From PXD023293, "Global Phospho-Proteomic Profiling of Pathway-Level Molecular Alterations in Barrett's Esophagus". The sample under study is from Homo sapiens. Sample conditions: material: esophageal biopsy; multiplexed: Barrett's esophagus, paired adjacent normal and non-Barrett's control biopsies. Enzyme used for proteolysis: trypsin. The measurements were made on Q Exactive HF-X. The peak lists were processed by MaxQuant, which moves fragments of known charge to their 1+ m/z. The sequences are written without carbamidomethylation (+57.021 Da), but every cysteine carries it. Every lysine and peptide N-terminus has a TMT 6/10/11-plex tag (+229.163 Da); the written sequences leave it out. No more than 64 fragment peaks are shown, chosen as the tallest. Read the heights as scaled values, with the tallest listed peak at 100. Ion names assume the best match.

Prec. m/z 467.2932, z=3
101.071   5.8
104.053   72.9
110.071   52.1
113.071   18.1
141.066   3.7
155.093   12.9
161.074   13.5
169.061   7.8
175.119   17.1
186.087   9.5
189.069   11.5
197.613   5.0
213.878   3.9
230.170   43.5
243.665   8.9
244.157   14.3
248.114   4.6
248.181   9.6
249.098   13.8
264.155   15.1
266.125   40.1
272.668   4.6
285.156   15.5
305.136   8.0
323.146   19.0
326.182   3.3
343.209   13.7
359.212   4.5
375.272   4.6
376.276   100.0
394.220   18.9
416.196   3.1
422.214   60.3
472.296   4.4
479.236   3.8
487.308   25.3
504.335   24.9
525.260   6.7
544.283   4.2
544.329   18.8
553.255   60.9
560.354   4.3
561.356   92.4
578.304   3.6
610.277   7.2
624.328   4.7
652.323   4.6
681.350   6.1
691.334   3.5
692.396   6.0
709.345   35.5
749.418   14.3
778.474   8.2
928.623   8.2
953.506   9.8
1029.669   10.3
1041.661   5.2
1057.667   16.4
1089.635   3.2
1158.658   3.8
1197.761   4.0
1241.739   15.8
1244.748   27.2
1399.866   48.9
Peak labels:
175.119 y1
230.170 tag ion
326.182 y3-NH3
343.209 y3
359.212 b1
472.296 b2
928.623 b4
1029.669 a5
1041.661 y7
1057.667 b5
1399.866 prec
What it could be:
* ELVKEPAR (strong, 90%)
Modifications: only the fixed ones; Calculated mass: 1398.8600 Da; Matched intensity: 16%; Bond coverage: 5 of 7; Protein: Nuclear mitotic apparatus protein 1 (NUMA1, Q14980); Residues: 936-943; Species: Homo sapiens; Observed mass: 1398.858 Da